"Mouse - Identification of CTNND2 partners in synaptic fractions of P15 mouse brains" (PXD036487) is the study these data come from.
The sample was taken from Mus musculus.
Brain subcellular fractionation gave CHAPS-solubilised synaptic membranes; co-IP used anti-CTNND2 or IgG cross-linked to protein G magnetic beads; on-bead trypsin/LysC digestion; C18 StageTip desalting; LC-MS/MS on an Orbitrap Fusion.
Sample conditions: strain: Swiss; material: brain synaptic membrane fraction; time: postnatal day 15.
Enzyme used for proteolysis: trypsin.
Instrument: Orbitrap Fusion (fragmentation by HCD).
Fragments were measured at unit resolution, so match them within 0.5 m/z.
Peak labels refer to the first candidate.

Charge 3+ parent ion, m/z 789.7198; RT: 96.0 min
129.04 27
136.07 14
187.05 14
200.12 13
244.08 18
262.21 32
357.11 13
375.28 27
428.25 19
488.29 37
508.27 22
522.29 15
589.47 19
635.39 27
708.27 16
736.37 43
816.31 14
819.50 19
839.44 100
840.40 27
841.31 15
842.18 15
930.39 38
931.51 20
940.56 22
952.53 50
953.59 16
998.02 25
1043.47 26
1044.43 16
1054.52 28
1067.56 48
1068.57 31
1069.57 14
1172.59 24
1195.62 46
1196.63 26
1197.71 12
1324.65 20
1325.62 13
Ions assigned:
* 262.21 = y2 +SR
* 375.28 = y3 +I
* 488.29 = y4 +L
* 635.39 = y5 +F
* 736.37 = y6 +T
* 839.44 = y7 +C
* 952.53 = y8 +L
* 1067.56 = y9 +D
* 1195.62 = y10 +Q
* 1324.65 = y11 +E
* 200.12 = b2 +AK
* 428.25 = b4 +EV
* 930.39 = b9
* 1043.47 = b10 +L
* 522.29 = b10^2+
* 1172.59 = b11 +E
* 708.27 = b13^2+ +QD
* 940.56 = b17^2+
* 244.08 = y2-H2O
* 589.47 = y10-H2O^2+
* 816.31 = b8 or b15^2+
* 840.40 = y7 iso1
* 931.51 = b9 iso1
* 953.59 = y8 iso1
* 1044.43 = b10 iso1
* 1068.57 = y9 iso1
* 1196.63 = y10 iso1
* 1325.62 = y11 iso1
Leading candidate: AKEVSDGENLEQDLCTFLISR, 0.99
Modifications: none
Calculated monoisotopic mass: 2366.1424 Da
Precursor error: -2.0 ppm
Intensity explained: 79%
Bond coverage: 13 of 20
Protein's organism: Mus musculus
Residues the ladder does not order: A1-K2, E3-V4, S5-N9, S20-R21